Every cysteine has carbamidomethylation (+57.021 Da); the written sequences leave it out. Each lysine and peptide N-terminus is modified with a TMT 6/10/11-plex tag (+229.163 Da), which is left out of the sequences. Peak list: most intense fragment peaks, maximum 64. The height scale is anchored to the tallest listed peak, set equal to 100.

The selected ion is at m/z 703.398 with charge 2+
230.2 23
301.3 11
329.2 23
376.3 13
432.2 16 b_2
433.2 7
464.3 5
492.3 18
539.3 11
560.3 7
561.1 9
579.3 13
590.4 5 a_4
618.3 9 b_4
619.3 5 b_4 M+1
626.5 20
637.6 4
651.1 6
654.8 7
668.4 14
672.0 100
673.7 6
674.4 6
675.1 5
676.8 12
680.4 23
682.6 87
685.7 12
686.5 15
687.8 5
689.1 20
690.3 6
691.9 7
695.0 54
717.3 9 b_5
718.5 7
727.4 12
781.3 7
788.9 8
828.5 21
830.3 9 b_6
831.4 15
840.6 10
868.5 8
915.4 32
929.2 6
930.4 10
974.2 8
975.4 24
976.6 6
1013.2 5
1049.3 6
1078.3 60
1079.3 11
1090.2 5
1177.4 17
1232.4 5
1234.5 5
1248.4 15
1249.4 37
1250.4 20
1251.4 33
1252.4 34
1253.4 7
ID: SDSVVLVSQSR
Estimated probability: 50%
Alternative assignments: none of these, 50%
Precursor neutral mass: 1404.781 Da

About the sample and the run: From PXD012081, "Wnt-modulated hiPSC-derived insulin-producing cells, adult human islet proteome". Source organism: Homo sapiens. Recorded for this sample: run type: fraction series; material: hiPSC-derived pancreatic endocrine cells and adult pancreatic islets (mixed in TMT pool); extract: basic pH reversed-phase peptide fraction. Protease: trypsin. The fragmentation method was CID, and the measurements were made on Orbitrap Fusion. Fragment tolerance: 0.5 m/z.